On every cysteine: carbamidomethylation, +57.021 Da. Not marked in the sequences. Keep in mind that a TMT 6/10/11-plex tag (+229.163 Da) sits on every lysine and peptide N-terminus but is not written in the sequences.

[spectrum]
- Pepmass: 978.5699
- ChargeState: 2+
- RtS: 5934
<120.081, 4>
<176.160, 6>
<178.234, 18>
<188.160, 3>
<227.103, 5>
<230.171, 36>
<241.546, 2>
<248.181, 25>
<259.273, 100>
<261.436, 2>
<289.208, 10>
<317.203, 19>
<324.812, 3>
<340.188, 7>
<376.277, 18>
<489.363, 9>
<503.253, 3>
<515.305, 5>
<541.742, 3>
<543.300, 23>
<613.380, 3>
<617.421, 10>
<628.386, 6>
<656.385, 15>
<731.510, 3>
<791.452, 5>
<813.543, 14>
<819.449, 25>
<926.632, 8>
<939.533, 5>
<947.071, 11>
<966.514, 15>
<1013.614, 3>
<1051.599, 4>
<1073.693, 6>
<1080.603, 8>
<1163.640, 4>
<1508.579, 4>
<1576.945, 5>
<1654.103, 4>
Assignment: SPELYFIM[+15.9949]LGAIK
Reliability: high, 99%
PTMs: oxidation on M8; Error: +2.3 ppm; Cleavages seen: 8 of 12; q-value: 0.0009; Neutral mass: 1955.125 Da; Residues the ladder does not order: P2-E3, I7-L9, G10-A11
Peaks accounted for: 376.28 is y1, 489.36 is y2, 617.42 is y4, 317.20 is b1, 543.30 is b3, 656.39 is b4, 819.45 is b5, 966.51 is b6, 813.54 is y6-CH4SO, 926.63 is y7-CH4SO, 1073.69 is y8-CH4SO, 289.21 is a1, 515.31 is a3, 628.39 is a4, 791.45 is a5, 340.19 is int(PEL), 503.25 is int(PELY), 120.08 is F immonium, 230.17 is intact tag

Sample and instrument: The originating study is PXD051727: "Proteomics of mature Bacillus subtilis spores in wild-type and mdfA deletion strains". The biological material was derived from Bacillus subtilis PY79. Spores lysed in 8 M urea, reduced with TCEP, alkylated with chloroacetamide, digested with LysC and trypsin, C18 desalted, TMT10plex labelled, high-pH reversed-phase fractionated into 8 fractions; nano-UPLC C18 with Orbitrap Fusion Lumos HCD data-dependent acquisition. The sample: strain: PY79; material: mature spores; extract: high pH reversed-phase peptide fraction; fraction: 8. Proteins were proteolysed with trypsin.